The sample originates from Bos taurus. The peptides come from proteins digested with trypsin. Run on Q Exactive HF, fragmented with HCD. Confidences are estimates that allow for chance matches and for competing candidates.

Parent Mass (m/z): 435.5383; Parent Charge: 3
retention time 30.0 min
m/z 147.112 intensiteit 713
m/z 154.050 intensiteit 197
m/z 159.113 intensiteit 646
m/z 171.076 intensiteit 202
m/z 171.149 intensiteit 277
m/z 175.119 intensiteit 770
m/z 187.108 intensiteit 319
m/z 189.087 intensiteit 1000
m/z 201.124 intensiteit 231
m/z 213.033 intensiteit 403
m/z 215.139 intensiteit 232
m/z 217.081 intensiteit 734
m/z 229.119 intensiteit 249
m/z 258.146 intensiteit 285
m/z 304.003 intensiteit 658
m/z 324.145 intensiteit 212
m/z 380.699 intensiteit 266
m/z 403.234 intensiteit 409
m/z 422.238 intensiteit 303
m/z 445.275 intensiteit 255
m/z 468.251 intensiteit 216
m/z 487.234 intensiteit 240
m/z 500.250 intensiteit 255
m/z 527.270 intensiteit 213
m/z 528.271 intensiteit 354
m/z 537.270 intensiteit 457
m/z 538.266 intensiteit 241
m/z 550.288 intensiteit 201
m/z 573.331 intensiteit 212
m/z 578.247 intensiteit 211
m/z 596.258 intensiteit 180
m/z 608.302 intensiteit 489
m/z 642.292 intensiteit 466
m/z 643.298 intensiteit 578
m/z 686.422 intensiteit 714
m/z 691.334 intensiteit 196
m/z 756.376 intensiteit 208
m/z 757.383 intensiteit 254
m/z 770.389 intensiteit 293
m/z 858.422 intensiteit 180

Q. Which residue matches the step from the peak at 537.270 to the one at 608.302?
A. The distance between the peaks is 71.032, which fits the residue mass of alanine (A), 71.037.

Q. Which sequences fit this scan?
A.
1) WHGAGSTADFQK	confident

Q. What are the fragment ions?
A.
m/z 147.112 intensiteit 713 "y1"
m/z 154.050 intensiteit 197 "unassigned"
m/z 159.113 intensiteit 646 "unassigned"
m/z 171.076 intensiteit 202 "unassigned"
m/z 171.149 intensiteit 277 "unassigned"
m/z 175.119 intensiteit 770 "unassigned"
m/z 187.108 intensiteit 319 "unassigned"
m/z 189.087 intensiteit 1000 "unassigned"
m/z 201.124 intensiteit 231 "unassigned"
m/z 213.033 intensiteit 403 "unassigned"
m/z 215.139 intensiteit 232 "unassigned"
m/z 217.081 intensiteit 734 "unassigned"
m/z 229.119 intensiteit 249 "unassigned"
m/z 258.146 intensiteit 285 "y2-NH3"
m/z 304.003 intensiteit 658 "unassigned"
m/z 324.145 intensiteit 212 "b2"
m/z 380.699 intensiteit 266 "unassigned"
m/z 403.234 intensiteit 409 "unassigned"
m/z 422.238 intensiteit 303 "y3"
m/z 445.275 intensiteit 255 "unassigned"
m/z 468.251 intensiteit 216 "unassigned"
m/z 487.234 intensiteit 240 "unassigned"
m/z 500.250 intensiteit 255 "unassigned"
m/z 527.270 intensiteit 213 "unassigned"
m/z 528.271 intensiteit 354 "unassigned"
m/z 537.270 intensiteit 457 "y4"
m/z 538.266 intensiteit 241 "unassigned"
m/z 550.288 intensiteit 201 "unassigned"
m/z 573.331 intensiteit 212 "unassigned"
m/z 578.247 intensiteit 211 "b6-H2O"
m/z 596.258 intensiteit 180 "b6"
m/z 608.302 intensiteit 489 "y5"
m/z 642.292 intensiteit 466 "unassigned"
m/z 643.298 intensiteit 578 "unassigned"
m/z 686.422 intensiteit 714 "unassigned"
m/z 691.334 intensiteit 196 "y6-H2O"
m/z 756.376 intensiteit 208 "unassigned"
m/z 757.383 intensiteit 254 "unassigned"
m/z 770.389 intensiteit 293 "unassigned"
m/z 858.422 intensiteit 180 "unassigned"

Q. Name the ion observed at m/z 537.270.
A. At m/z 537.270 the ion is y4, which denotes the last 4 residues (DFQK), charge 1+.

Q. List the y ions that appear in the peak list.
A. y1, y3, y4 and y5.